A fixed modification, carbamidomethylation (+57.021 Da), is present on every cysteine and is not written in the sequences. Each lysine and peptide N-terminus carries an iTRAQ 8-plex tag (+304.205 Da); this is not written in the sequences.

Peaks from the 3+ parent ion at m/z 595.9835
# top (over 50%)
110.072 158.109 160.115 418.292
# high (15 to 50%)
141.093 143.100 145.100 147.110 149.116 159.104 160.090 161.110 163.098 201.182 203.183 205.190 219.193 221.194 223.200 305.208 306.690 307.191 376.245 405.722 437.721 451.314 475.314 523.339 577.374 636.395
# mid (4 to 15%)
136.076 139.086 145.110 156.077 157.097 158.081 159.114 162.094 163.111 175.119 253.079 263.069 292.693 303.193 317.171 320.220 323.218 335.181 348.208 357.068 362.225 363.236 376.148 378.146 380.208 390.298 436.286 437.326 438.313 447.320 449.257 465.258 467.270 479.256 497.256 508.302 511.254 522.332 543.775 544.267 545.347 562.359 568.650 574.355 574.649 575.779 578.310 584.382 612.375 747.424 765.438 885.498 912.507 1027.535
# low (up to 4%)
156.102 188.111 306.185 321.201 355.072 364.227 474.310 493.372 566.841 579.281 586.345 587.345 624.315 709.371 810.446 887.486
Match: AVHM(+15.99)DFEGQK
Confidence in the match: firm, 99%
Runners-up: none
Calculated mass: 1784.9341 Da | Mass error: -3.0 ppm | Share of listed intensity explained: 24% | Bonds covered: 8 of 9 | Protein's organism: Penaeus vannamei | Specificity: one end was not made by the enzyme | Order not fixed by the main ion series: G8-Q9
Fragment ions:
m/z 110.07: imm(H)
m/z 306.69: b3^2
m/z 376.25: b1
m/z 380.21: b4^2
m/z 437.72: b5^2
m/z 447.32: a2
m/z 451.31: y1
m/z 475.31: b2
m/z 511.25: b6^2
m/z 574.65: parent-CH4SO^3
m/z 575.78: b7^2
m/z 579.28: y7-NH3^2
m/z 584.38: a3
m/z 612.38: b3
m/z 636.40: y3
m/z 747.42: y4-H2O
m/z 765.44: y4
m/z 912.51: y5
m/z 1027.54: y6

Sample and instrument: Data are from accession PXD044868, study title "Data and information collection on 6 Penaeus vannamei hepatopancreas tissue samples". The sample was obtained from Penaeus vannamei. Sample conditions: material: hepatopancreas; treatment: white spot syndrome virus infection; time: 12 h post infection. The protease used was trypsin. Instrument | Q Exactive HF.